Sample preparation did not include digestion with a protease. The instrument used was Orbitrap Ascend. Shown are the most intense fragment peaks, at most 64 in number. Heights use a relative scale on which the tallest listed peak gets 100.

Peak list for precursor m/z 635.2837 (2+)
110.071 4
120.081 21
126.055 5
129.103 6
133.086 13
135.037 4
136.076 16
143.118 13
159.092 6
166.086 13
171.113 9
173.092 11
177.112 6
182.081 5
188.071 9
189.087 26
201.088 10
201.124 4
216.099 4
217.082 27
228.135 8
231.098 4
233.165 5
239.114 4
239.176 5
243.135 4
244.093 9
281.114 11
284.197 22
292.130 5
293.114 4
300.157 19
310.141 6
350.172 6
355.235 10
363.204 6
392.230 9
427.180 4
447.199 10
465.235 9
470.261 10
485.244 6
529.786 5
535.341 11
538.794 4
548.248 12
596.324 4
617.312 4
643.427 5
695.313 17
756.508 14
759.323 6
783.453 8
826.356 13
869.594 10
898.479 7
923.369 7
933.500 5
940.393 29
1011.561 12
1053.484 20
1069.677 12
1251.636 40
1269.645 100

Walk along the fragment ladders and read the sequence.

Since the precursor at m/z 635.2837 has charge 2+, its neutral mass is 1268.553 Da.

From the C-terminus, the y series, with water plus one proton (19.018) as its origin:
y1 182.081: +163.063 = Y
y2 310.141: +128.060 = Q
y3 447.199: +137.058 = H
y4 548.248: +101.049 = T
y5 695.313: +147.065 = F
y6 826.356: +131.043 = M
y7 940.393: +114.037 = N
y8 1053.484: +113.091 = L/I
Subtracting the last y ion from MH+: 216.08 = a gap that fits C + L/I, or D + T, or E + S (order open)

Reading, N- to C-terminus: <gap 216.08>LNMFTHQY (unresolved stretches are given as masses). L is written for L/I.

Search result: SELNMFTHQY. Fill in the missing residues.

216.08 = SE (calculated 216.075)
Calculated mass 1268.550 Da; observed 1268.553 Da.

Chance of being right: 99%
Peak assignments: y7 (940.393) | b2 (217.082) | a2 (189.087) | imm(F) (120.081) | y8 (1053.484) | y5 (695.313) | imm(Y) (136.076) | y6 (826.356) | y4 (548.248) | y3 (447.199) | y7-NH3 (923.369) | y2 (310.141) | y1 (182.081) | y2-H2O (292.130) | y2-NH3 (293.114) | b4-NH3 (427.180) | imm(H) (110.071)